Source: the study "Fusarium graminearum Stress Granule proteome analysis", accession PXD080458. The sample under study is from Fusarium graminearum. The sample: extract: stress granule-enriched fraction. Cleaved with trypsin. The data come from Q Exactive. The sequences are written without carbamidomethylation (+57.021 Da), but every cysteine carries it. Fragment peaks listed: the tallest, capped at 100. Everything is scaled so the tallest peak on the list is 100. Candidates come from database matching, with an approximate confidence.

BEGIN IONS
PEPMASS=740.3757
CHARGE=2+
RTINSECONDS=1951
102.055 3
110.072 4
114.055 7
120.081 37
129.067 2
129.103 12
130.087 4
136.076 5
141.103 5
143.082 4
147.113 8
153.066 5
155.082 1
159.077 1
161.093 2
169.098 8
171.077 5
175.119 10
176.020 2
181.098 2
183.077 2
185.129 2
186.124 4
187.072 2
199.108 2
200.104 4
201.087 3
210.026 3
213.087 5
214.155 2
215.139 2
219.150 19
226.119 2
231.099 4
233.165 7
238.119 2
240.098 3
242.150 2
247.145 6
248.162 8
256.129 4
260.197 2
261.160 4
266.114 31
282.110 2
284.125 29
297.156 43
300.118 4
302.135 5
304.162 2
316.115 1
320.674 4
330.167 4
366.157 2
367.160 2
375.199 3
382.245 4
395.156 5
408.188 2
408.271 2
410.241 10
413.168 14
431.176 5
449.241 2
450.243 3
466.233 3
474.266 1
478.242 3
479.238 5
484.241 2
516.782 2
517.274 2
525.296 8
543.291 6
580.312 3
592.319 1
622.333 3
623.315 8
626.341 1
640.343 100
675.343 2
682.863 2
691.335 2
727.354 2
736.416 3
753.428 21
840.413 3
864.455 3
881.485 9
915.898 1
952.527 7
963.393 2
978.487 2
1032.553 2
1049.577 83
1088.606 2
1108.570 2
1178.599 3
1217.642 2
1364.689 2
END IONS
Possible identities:
  TEAEMKASEDLKK | 65%
Labelled peaks:
102.055: imm(E)
129.103: y1-H2O
130.087: y1-NH3
147.113: y1
213.087: b2-H2O
231.099: b2
284.125: b3-H2O
302.135: b3
413.168: b4-H2O
431.176: b4
516.782: y9-NH3 2+
525.296: y9 2+
1032.553: y9-NH3
1049.577: y9
1178.599: y10